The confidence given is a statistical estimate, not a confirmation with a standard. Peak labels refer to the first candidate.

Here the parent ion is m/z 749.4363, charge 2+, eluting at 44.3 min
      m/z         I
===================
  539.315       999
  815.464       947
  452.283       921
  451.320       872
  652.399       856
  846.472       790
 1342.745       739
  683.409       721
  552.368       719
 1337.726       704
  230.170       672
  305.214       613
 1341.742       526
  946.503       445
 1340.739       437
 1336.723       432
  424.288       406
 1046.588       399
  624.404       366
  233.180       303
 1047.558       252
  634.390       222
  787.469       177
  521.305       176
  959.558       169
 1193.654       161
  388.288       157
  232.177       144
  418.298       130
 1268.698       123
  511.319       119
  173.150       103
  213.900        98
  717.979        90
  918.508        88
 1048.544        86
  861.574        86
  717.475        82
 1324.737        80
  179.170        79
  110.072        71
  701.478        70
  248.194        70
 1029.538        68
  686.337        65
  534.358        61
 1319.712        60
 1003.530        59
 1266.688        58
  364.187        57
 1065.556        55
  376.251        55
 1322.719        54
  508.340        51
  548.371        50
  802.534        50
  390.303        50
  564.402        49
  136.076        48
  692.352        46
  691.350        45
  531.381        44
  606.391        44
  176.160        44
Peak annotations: y1 +K(tmtpro) at 451.32; y2 +T at 552.37; y3 +M at 683.41; y4 +Y at 846.47; y5 +I at 959.56; y6 +S at 1046.59; b1 +(tmtpro)-F at 452.28; b2 +S at 539.32; b3 +I at 652.40; b4 +Y at 815.46; b5 +M at 946.50; b6 +T at 1047.56; y2-H2O at 534.36; b2-H2O at 521.31; b3-H2O at 634.39; b6-H2O at 1029.54; a1 at 424.29; a2 at 511.32; a3 at 624.40; a4 at 787.47; a5 at 918.51; internal-SIY at 364.19; immonium Y at 136.08; tag ion at 305.21
Match: (tmtpro)-FSIYMTK(tmtpro)
ID confidence: very strong
Molecular formula: C58[13C]14H114N10[15N]4O17S; Matched intensity: 62%; Bonds covered: 6 of 6; Observed mass: 1496.858 Da; Specificity: one end was not made by the enzyme

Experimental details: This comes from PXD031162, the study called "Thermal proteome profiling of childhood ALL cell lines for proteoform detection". Sample species: Homo sapiens. The sample: material: cells; health: childhood B cell precursor acute lymphoblastic leukemia; extract: soluble protein after heat treatment; fraction: 56. Protease used: trypsin. MS instrument: Q Exactive HF | fragmentation: HCD.